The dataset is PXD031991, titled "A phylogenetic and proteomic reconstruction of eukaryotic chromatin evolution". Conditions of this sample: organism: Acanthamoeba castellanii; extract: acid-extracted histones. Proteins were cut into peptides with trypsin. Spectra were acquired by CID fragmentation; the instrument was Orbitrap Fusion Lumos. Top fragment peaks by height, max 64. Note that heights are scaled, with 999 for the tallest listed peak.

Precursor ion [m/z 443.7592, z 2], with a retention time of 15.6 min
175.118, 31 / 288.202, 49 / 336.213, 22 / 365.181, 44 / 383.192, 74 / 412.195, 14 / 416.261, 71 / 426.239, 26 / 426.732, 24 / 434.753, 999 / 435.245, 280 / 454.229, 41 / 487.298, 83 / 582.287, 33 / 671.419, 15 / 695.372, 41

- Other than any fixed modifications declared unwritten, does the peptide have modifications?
  Yes, record propionylation on K3.

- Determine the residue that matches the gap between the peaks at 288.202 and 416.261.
  Delta = 128.059; match: glutamine (Q) (residue mass 128.059).

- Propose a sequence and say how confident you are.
  1) QSK(prop)AQIR (90%)

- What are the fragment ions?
  - y1 +R, 175.118
- y2 +I, 288.202
- y3 +Q, 416.261
- y4 +A, 487.298
- y5 +K(prop), 671.419
- y5^2, 336.213
- b3-NH3, 383.192
- b4-NH3, 454.229
- b5-NH3, 582.287
- b6-NH3, 695.372
- precursor-H2O^2, 434.753
- precursor-NH3^2, 435.245

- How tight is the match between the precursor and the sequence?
  The calculated m/z is 443.7589, so the error is +0.7 ppm.

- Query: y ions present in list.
  y1, y2, y3, y4 and y5.